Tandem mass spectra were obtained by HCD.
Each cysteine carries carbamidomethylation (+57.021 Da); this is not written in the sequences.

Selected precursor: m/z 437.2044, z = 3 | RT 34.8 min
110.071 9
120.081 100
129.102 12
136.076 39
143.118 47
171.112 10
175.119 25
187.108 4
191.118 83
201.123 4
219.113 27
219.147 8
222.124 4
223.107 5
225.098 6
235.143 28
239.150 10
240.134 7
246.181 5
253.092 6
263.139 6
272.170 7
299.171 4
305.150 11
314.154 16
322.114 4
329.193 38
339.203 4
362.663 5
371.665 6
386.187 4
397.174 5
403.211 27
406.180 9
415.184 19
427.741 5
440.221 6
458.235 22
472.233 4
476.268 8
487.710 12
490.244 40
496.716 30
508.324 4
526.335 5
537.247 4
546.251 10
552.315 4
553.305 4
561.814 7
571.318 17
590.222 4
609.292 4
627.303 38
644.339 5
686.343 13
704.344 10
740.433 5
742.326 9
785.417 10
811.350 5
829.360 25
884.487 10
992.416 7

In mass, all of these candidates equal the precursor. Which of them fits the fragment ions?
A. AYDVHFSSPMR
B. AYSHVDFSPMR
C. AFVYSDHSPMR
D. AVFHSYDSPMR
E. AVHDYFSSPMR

C fits best.

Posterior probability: 99%
Interpreted peaks: 110.071 immonium H, 120.081 immonium F, 136.076 immonium Y, 175.119 y1, 191.118 a2, 219.113 b2, 225.098 internal HS, 235.143 internal VY-CO, 253.092 internal DH, 263.139 internal VY, 305.150 y5-H2O++, 314.154 y5++, 362.663 y6-H2O++, 371.665 y6++, 386.187 y3-NH3, 403.211 y3, 406.180 y7-H2O++, 415.184 y7++, 472.233 y4-H2O, 487.710 y8-H2O++, 490.244 y4, 496.716 y8++, 537.247 y9-H2O++, 546.251 y9++, 609.292 y5-H2O, 627.303 y5, 742.326 y6, 811.350 y7-H2O, 829.360 y7, 992.416 y8